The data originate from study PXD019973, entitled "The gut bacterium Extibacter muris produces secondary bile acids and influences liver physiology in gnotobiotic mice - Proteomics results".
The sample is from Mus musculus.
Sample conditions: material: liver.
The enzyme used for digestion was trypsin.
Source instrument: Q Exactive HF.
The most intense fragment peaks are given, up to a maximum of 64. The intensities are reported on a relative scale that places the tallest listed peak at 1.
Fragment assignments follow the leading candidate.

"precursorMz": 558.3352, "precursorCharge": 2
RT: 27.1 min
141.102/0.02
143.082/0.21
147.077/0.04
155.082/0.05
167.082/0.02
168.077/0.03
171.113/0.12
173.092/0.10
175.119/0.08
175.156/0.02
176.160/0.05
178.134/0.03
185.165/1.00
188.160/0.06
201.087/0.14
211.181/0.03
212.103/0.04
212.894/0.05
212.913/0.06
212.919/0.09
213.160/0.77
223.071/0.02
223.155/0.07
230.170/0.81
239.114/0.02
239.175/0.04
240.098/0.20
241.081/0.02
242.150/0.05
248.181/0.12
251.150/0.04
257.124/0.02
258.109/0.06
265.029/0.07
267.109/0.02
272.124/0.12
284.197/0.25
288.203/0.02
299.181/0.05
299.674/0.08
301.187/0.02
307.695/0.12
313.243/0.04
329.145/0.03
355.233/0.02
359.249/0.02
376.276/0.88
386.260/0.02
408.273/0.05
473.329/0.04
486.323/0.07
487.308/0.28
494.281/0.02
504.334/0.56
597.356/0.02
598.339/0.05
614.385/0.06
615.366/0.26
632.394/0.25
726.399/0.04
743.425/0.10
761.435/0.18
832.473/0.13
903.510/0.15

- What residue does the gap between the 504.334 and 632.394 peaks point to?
  Observed 128.060, residue mass 128.059, matched to glutamine (Q).

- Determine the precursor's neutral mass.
  First m/z − 1.00728, then × 2: 1114.656 Da.

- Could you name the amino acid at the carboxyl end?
  Lysine, symbol K.

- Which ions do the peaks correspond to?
  376.276 [y1+ +K[+229.1629]] | 504.334 [y2+ +Q] | 632.394 [y3+ +Q] | 761.435 [y4+ +E] | 832.473 [y5+ +A] | 903.510 [y6+ +A] | 213.160 [b2+ +LV] | 284.197 [b3+ +A] | 355.233 [b4+ +A] | 359.249 [y1-NH3+] | 486.323 [y2-H2O+] | 487.308 [y2-NH3+] | 614.385 [y3-H2O+] | 615.366 [y3-NH3+] | 743.425 [y4-H2O+] | 185.165 [a2+] | 143.082 [int(AA)] | 171.113 [int(VA)] | 173.092 [int(AE-CO)] | 201.087 [int(AE)] | 240.098 [int(EQ-H2O)] | 242.150 [int(VAA)] | 257.124 [int(QQ)] | 258.109 [int(EQ)] | 272.124 [int(AAE)] | 329.145 [int(AEQ)] | 230.170 [tag ion]

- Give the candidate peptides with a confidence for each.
  LVAAEQQK[+229.1629] (0.99)

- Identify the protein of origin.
  Mitochondrial import inner membrane translocase subunit Tim8 B (Timm8b, P62077), residues 15 to 22.

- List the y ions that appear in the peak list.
  y1, y2, y3, y4, y5 and y6.

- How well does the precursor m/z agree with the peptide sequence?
  From the calculated m/z, 558.3347, an error of +0.8 ppm follows.

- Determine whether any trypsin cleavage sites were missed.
  None.